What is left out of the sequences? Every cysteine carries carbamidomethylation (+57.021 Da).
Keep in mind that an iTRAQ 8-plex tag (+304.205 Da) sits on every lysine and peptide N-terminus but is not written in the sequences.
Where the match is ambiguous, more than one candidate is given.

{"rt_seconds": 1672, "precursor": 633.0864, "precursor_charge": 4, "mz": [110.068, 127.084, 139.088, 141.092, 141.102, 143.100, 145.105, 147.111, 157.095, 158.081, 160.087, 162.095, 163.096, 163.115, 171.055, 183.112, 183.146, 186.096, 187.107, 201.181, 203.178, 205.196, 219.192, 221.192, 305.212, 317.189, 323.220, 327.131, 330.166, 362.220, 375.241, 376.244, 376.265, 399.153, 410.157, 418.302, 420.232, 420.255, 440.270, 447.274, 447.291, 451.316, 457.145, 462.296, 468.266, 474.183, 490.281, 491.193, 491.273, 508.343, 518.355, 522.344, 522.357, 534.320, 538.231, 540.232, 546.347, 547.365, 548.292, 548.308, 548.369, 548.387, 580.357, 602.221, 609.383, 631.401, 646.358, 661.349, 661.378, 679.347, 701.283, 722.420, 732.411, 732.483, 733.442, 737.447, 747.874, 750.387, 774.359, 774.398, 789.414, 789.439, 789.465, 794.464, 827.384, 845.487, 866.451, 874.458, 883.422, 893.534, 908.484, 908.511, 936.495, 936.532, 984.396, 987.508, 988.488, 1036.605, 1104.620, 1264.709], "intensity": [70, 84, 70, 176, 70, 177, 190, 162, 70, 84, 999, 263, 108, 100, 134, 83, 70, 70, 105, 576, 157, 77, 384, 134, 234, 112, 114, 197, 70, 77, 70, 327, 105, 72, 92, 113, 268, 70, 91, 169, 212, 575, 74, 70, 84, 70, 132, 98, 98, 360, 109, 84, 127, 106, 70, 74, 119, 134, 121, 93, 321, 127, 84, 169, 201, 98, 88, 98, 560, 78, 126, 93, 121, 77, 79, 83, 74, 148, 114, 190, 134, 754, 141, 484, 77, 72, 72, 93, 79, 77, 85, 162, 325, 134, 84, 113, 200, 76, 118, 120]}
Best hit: AAVDAGFVPNDM(+15.99)QVGQTGK
Certainty: very high
Elemental formula: C95[13C]14H177N29[15N]2O35S | Mass error: +0.4 ppm | Explained intensity: 34% | Bond coverage: 14 of 18 | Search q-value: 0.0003 | Order not fixed by the main ion series: P9-Q13
Interpreted peaks:
ion	m/z
y1+	451.316
y2+	508.343
y3+	609.383
y4+	737.447
y5+	794.464
y6+	893.534
y6++	447.274
y11++	747.874
b1+	376.244
b2+	447.291
b3+	546.347
b4+	661.378
b5+	732.411
b6+	789.439
b7+	936.495
y8-CH4SO+	1104.620
a3+	518.355
a7+	908.511
int PND	327.131
int PNDM(+15.99)Q	602.221
tag ion	305.212

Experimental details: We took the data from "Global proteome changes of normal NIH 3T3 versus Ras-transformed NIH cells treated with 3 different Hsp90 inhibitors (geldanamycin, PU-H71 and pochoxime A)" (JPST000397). Species of origin: Mus musculus. Enzymatic digestion was performed using trypsin. The experiment used TripleTOF 5600 as its mass spectrometer.